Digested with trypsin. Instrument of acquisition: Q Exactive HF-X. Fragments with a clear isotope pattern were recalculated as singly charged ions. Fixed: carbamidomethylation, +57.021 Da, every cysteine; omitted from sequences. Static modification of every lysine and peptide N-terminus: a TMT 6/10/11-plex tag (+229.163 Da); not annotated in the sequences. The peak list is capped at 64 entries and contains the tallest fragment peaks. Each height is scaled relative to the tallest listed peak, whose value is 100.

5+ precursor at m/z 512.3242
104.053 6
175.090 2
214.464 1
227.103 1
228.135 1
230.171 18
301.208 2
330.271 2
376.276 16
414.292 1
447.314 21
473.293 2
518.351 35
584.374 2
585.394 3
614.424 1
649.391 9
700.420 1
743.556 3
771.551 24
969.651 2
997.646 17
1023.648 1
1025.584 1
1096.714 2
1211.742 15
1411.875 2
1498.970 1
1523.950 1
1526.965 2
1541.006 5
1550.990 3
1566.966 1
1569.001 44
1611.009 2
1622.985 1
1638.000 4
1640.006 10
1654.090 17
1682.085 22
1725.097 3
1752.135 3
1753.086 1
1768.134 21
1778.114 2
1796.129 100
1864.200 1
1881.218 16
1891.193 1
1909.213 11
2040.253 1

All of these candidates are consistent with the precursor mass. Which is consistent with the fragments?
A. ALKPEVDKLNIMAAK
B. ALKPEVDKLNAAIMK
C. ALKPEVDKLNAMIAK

Answer: A, ALKPEVDKLNIMAAK. For the b and y ions, the match counts are 15 for A, 10 for B and 11 for C.

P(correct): 99%
Fragment ions:
104.053	imm. M
227.103	PE internal
228.135	LN internal
230.171	cleaved tag
301.208	b(1)
376.276	y(1)
414.292	b(2)
447.314	y(2)
473.293	DK internal
518.351	y(3)
585.394	KLN internal
649.391	y(4)
700.420	DKLN internal
743.556	a(3)
771.551	b(3)
969.651	a(5)
997.646	b(5)
1096.714	b(6)
1211.742	b(7)
1541.006	a(8)
1550.990	b(8)-H2O
1569.001	b(8)
1654.090	a(9)
1682.085	b(9)
1768.134	a(10)
1778.114	b(10)-H2O
1796.129	b(10)
1881.218	a(11)
1891.193	b(11)-H2O
1909.213	b(11)
2040.253	b(12)